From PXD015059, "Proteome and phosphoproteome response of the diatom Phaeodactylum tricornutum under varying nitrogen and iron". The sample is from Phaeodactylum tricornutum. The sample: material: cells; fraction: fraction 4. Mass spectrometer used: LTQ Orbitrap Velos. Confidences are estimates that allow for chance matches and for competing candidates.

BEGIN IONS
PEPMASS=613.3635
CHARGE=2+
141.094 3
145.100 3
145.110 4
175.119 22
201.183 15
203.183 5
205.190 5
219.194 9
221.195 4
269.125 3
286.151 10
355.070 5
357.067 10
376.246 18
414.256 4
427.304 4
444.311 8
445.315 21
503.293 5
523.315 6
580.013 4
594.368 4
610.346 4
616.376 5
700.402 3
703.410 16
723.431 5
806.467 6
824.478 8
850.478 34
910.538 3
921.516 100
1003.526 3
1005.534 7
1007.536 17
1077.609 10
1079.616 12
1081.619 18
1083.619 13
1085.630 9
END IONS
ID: [iTRAQ8plex]-AFSLTVQR
Certainty: 0.99
Modifications: an iTRAQ 8-plex tag on the N-terminus; Calculated monoisotopic mass: 1224.7133 Da; Mass error: -0.7 ppm; Matched intensity: 32%; Bonds covered: 6 of 7; Precursor neutral mass: 1224.712 Da
Fragment assignments: 850.478 y7, 175.119 y1, 376.246 b1, 703.410 y6, 286.151 y2-NH3, 824.478 b5, 523.315 b2, 806.467 b5-H2O, 503.293 y4, 723.431 b4, 616.376 y5, 610.346 b3